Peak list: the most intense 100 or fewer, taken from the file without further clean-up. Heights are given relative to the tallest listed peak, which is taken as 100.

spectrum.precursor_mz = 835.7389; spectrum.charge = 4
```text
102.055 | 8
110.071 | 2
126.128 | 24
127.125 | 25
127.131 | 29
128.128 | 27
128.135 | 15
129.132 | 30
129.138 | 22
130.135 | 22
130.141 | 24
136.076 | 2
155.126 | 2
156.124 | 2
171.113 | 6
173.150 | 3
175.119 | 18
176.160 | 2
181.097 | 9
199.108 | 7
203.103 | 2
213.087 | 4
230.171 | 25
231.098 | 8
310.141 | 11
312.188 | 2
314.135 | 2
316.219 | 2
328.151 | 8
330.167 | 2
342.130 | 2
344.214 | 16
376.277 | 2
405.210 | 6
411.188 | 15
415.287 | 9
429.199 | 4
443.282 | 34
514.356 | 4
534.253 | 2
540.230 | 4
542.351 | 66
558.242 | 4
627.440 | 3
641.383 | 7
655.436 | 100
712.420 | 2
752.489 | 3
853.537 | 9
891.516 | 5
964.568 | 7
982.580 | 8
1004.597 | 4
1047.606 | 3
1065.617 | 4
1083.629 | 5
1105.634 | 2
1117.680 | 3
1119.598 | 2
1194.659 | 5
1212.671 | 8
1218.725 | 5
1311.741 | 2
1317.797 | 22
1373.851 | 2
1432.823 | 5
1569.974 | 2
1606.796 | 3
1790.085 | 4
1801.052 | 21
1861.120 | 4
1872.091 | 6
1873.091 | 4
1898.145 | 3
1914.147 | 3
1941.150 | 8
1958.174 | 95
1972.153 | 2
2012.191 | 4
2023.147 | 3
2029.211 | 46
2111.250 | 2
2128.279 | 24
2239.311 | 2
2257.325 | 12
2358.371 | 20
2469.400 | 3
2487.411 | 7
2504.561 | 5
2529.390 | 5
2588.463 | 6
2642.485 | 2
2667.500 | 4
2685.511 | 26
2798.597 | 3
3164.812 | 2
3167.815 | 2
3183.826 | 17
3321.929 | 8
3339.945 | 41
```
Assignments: 175.119 = y1 +R, 405.210 = y3 +TE, 534.253 = y4 +E, 891.516 = y5 +K[TMT6plex], 1004.597 = y6 +L, 1117.680 = y7 +L, 1218.725 = y8 +T, 1317.797 = y9 +V, 1432.823 = y10 +D, 1790.085 = y11 +K[TMT6plex], 1861.120 = y12 +A, 1958.174 = y13 +P, 2029.211 = y14 +A, 2128.279 = y15 +V, 2257.325 = y16 +E, 2358.371 = y17 +T, 2487.411 = y18 +E, 2588.463 = y19 +T, 2685.511 = y20 +P, 2798.597 = y21 +L, 344.214 = b1 +[TMT6plex]-N, 443.282 = b2 +V, 542.351 = b3 +V, 655.436 = b4 +L, 752.489 = b5 +P, 853.537 = b6 +T, 982.580 = b7 +E, 1083.629 = b8 +T, 1212.671 = b9 +E, 1311.741 = b10 +V, 2023.147 = b15, 1941.150 = y13-17, 2012.191 = y14-17, 2111.250 = y15-17, 2239.311 = y16-18, 2469.400 = y18-18, 2667.500 = y20-18, 964.568 = b7-18, 1065.617 = b8-18, 1194.659 = b9-18, 316.219 = a1, 415.287 = a2, 514.356 = a3, 627.440 = a4, 3339.945 = p, 171.113 = VA internal, 181.097 = PT-18 internal, 199.108 = PT internal, 203.103 = TE-28 internal, 213.087 = TE-18 internal, 231.098 = TE internal, 310.141 = PTE-18 internal, 328.151 = PTE internal, 330.167 = TEV internal, 429.199 = PTET internal, 558.242 = PTETE internal, 641.383 = PAK[TMT6plex]D internal, 102.055 = immonium E, 230.171 = tag ion, 126.128 = reporter, 127.125 = reporter, 127.131 = reporter, 128.128 = reporter, 128.135 = reporter, 129.132 = reporter, 129.138 = reporter, 130.135 = reporter, 130.141 = reporter
Possible identities:
  [TMT6plex]-NVVLPTETEVAPAK[TMT6plex]DVTLLK[TMT6plex]ETER - very strong, 99%
Elemental formula: C140[13C]12H258N33[15N]3O46 | Theoretical neutral mass: 3338.9270 Da | Mass error: -0.1 ppm | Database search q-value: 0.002 | Order not fixed by the main ion series: T22-E23

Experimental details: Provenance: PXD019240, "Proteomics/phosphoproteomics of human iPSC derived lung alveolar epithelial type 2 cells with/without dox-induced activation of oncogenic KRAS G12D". The sample analysed here came from Homo sapiens. Sample conditions: strain: iPSC line with NKX2-1 GFP and SFTPC tdTomato reporters; material: iPSC-derived alveolar epithelial type 2 cells; genotype: doxycycline-inducible KRAS G12D in AAVS1; extract: whole proteome; tmt mix: doxycycline vs vehicle. Digestion of the proteins employed trypsin. Instrument of acquisition: Q Exactive HF-X. Charge deconvolution was applied to those fragments whose charge was readable.